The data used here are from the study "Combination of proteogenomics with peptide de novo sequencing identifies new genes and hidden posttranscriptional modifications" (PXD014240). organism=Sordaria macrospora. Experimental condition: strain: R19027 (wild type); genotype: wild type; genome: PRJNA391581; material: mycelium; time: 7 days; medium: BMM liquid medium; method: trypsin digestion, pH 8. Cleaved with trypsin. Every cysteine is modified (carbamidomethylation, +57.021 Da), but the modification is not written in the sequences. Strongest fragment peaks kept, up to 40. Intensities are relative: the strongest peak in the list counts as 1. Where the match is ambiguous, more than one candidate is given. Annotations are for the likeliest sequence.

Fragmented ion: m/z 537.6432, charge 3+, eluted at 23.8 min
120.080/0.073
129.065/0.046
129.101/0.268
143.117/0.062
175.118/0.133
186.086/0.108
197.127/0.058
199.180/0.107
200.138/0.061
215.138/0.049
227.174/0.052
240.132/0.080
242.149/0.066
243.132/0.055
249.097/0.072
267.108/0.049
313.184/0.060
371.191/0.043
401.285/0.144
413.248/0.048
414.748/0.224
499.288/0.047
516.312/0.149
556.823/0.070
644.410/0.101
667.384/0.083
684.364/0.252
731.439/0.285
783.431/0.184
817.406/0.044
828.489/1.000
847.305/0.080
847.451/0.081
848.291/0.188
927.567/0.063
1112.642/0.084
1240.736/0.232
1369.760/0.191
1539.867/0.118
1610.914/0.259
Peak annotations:
m/z 175.118: y1
m/z 401.285: y3
m/z 516.312: y4
m/z 644.410: y5
m/z 731.439: y6
m/z 828.489: y7
m/z 414.748: y7^2+
m/z 927.567: y8
m/z 1112.642: y10
m/z 556.823: y10^2+
m/z 1240.736: y11
m/z 1369.760: y12
m/z 1539.867: y14
m/z 129.065: b2
m/z 242.149: b3
m/z 371.191: b4
m/z 499.288: b5
m/z 684.364: b7
m/z 783.431: b8
m/z 1610.914: precursor
m/z 186.086: int GQ
m/z 197.127: int VP
m/z 199.180: int IL-CO
m/z 215.138: int LE-CO
m/z 227.174: int IL
m/z 243.132: int LE
m/z 313.184: int PSK
m/z 413.248: int KGQV
Peptide candidates: {"AGLEKGQVPSKDILR": "90%"}
PTMs: none | Molecular formula: C70H123N21O22 | Theoretical neutral mass: 1609.9152 Da | Precursor mass error: -4.6 ppm | Intensity explained: 79% | Bonds covered: 12 of 14 | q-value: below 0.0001 | Protein's organism: Sordaria macrospora | Neutral mass: 1609.908 Da | Order not fixed by the main ion series: G6-Q7